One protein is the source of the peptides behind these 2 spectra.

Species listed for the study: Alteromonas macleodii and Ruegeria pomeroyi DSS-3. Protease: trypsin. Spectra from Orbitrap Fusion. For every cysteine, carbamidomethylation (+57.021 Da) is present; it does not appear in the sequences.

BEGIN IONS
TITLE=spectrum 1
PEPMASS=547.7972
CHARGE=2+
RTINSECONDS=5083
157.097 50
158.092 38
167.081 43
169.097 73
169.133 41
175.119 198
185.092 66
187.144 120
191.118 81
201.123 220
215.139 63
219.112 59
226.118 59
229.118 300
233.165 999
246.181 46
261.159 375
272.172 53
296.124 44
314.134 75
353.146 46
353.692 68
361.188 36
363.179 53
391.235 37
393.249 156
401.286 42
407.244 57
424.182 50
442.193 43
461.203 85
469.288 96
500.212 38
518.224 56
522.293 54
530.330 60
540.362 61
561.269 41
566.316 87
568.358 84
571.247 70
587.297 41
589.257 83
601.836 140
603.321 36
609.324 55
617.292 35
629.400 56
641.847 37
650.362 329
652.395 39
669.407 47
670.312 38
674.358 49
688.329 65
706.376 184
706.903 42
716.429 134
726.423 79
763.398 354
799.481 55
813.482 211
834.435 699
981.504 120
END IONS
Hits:
  LFAGPSEFVK	99%
What each peak is:
- a2, 233.165
- y8, 834.435
- b2, 261.159
- y7, 763.398
- y6, 706.376
- y3, 393.249
- y9, 981.504
- internal-PSEF, 461.203
- internal-FA-28, 191.118
- internal-PSE, 314.134
- y6(2+), 353.692
- internal-PS, 185.092
- internal-FA, 219.112
- internal-AGP, 226.118
- y5, 609.324
- y4, 522.293
- internal-PS-28, 157.097
- y2, 246.181
- internal-PSE-18, 296.124
- internal-PS-18, 167.081

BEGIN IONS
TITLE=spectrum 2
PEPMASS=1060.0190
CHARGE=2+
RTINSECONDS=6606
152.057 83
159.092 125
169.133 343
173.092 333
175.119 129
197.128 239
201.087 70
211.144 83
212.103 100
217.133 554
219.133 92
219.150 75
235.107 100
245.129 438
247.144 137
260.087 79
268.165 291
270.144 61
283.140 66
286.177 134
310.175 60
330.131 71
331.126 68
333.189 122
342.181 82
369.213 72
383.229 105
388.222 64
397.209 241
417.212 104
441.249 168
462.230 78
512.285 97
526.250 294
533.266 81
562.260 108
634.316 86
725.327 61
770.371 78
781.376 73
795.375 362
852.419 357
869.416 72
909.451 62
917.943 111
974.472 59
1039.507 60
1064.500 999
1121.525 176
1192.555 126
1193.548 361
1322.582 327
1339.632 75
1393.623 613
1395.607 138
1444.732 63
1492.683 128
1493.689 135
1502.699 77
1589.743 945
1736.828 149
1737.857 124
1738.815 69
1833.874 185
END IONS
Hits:
  TALPFPVAEEPDAFTAETGR	99%
What each peak is:
- y10, 1064.500
- y15, 1589.743
- y13, 1393.623
- internal-PF-28, 217.133
- internal-PF, 245.129
- y15(2+), 795.375
- y11, 1193.548
- y8, 852.419
- internal-PV-28, 169.133
- b2, 173.092
- y12, 1322.582
- internal-PVAEE, 526.250
- b3-18, 268.165
- internal-PVAE, 397.209
- internal-PV, 197.128
- y17, 1833.874
- internal-PFPV, 441.249
- y16, 1736.828
- y14 isotope, 1493.689
- b3, 286.177
- y1, 175.119
- y14, 1492.683
- y3, 333.189
- b4, 383.229
- b5-18, 512.285
- y6, 634.316
- internal-LP, 211.144
- internal-PFP, 342.181
- y5, 533.266
- y4, 462.230
- y7, 781.376
- internal-AEE, 330.131
- internal-AE, 201.087

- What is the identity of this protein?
  Probable GTP-binding protein EngB (engB, Q5LW13, Ruegeria pomeroyi).

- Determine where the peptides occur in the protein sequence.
  TALPFPVAEEPDAFTAETGR (2-21), LFAGPSEFVK (23-32).

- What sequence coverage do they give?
  30/217 residues (14%).